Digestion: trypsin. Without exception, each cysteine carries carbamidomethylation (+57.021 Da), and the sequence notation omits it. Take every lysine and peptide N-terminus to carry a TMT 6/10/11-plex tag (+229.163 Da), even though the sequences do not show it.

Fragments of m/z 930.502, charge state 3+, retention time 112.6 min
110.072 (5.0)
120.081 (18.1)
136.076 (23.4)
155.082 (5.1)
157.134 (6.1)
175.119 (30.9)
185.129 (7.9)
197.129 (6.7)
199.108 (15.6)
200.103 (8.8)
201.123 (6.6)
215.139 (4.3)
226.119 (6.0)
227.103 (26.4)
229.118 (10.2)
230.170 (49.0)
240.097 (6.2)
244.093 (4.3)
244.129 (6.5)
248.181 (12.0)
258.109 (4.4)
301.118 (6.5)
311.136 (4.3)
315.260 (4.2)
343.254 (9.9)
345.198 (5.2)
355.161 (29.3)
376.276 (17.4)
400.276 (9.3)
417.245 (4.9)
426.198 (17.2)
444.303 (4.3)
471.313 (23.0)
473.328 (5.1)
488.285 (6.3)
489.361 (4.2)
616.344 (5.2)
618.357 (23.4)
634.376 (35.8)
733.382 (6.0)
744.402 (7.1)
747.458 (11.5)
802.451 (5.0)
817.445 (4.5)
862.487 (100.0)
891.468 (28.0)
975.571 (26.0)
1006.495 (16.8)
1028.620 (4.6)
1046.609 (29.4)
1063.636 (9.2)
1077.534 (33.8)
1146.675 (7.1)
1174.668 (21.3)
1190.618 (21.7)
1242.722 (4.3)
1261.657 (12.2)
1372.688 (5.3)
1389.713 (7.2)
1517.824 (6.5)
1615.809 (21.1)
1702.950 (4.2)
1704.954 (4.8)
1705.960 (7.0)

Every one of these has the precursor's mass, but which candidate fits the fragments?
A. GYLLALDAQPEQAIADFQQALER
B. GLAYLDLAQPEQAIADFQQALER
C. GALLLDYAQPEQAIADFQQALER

Answer B: GLAYLDLAQPEQAIADFQQALER. The b and y ions that match come to 16 for A, 20 for B and 16 for C.

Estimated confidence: 0.99
Peak identities:
| m/z | ion |
|---|---|
| 120.081 | imm F |
| 136.076 | imm Y |
| 157.134 | LA-CO internal |
| 175.119 | y1+ |
| 185.129 | LA internal |
| 199.108 | PE-CO internal |
| 200.103 | AQ internal |
| 201.123 | LD-CO internal |
| 226.119 | QP internal |
| 227.103 | PE internal |
| 229.118 | LD internal |
| 230.170 | whole tag |
| 240.097 | EQ-H2O internal |
| 258.109 | EQ internal |
| 355.161 | QPE internal |
| 400.276 | b2+ |
| 417.245 | y3+ |
| 426.198 | AQPE internal |
| 471.313 | b3+ |
| 488.285 | y4+ |
| 616.344 | y5+ |
| 634.376 | b4+ |
| 744.402 | y6+ |
| 747.458 | b5+ |
| 862.487 | b6+ |
| 891.468 | y7+ |
| 975.571 | b7+ |
| 1006.495 | y8+ |
| 1046.609 | b8+ |
| 1077.534 | y9+ |
| 1146.675 | a9+ |
| 1174.668 | b9+ |
| 1190.618 | y10+ |
| 1261.657 | y11+ |
| 1372.688 | y12-NH3+ |
| 1389.713 | y12+ |
| 1615.809 | y14+ |